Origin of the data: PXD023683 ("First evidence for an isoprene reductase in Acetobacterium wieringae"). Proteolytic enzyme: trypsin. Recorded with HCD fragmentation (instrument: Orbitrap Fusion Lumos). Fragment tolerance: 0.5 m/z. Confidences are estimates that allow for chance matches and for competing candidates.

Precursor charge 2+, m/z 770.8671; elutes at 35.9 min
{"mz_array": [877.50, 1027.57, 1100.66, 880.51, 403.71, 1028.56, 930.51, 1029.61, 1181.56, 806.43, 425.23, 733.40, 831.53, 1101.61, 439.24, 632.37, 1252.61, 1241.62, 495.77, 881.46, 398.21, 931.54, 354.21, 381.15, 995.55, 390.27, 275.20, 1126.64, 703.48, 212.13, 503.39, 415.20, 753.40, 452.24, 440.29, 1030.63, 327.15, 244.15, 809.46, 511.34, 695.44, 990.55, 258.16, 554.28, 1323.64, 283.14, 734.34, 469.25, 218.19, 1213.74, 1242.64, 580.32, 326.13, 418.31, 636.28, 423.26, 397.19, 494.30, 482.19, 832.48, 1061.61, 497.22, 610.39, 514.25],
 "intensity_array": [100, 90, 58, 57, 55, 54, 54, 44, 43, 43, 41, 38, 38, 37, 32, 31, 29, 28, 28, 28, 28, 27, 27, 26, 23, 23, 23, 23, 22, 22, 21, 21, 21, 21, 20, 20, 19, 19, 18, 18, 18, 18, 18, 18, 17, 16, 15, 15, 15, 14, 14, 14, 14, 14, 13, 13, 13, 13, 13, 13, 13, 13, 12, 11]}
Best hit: GNQDVFFTELDQK [98%]
Intensity explained: 33%
Bond coverage: 9 of 12
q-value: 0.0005
Precursor neutral mass: 1539.720 Da
Peak assignments: 258.16 y2-NH3, 275.20 y2, 283.14 b3-NH3, 390.27 y3, 397.19 b4-H2O, 398.21 b4-NH3, 415.20 b4, 497.22 b5-NH3, 503.39 y4, 514.25 b5, 632.37 y5, 733.40 y6, 734.34 y6 M+1, 880.51 y7, 881.46 y7 M+1, 1027.57 y8, 1028.56 y8 M+1, 1126.64 y9, 1241.62 y10, 1242.64 y10 M+1